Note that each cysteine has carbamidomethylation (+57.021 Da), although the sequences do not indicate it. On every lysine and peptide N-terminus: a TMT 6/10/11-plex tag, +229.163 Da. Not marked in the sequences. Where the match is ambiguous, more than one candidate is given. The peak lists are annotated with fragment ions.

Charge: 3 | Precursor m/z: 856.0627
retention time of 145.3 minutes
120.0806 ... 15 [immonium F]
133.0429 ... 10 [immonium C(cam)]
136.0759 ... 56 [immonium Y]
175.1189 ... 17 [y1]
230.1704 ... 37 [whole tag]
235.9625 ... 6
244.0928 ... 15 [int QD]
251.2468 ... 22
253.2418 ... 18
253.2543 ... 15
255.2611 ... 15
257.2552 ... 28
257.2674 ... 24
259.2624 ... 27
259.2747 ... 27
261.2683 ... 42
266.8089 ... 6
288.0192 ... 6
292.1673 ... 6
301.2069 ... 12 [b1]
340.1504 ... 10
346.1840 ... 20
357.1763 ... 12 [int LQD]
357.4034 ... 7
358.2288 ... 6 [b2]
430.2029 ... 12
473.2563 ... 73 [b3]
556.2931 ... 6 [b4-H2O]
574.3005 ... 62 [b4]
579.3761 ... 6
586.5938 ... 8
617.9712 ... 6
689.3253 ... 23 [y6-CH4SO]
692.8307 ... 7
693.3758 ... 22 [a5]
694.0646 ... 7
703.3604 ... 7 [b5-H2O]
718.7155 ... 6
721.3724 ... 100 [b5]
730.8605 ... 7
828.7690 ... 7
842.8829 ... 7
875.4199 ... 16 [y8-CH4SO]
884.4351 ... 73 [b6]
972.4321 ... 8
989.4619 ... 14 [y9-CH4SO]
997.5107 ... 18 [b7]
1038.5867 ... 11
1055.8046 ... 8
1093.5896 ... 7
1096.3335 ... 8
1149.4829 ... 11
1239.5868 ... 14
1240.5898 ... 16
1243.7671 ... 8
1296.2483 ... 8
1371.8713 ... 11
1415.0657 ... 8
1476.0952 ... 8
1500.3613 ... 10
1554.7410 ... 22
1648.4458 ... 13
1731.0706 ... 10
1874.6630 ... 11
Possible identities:
* AGN(deam)TFYLQDICNSVDTTM(ox)NR, probability 0.90
Calculated monoisotopic mass: 2565.1678 Da; Precursor error: -0.6 ppm; Share of listed intensity explained: 52%; Cleavages seen: 8 of 19; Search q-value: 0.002; Protein match: VWFD domain-containing protein (MGAL_10B024026, A0A8B6HML0); Organism: Mytilus galloprovincialis; Observed mass: 2565.166 Da; Order not fixed by the main ion series: Q8-N19

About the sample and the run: Sampled organism(s): Mytilus galloprovincialis. Sample details: material: oocytes; multiplexed conditions: seawater control, DMSO 1.5 M, ethylene glycol 1.5 M, each cryoprotectant with flash freezing or monitored slow freezing; fraction: 4. Proteolysis was carried out with trypsin. For these measurements the instrument was LTQ Orbitrap Elite.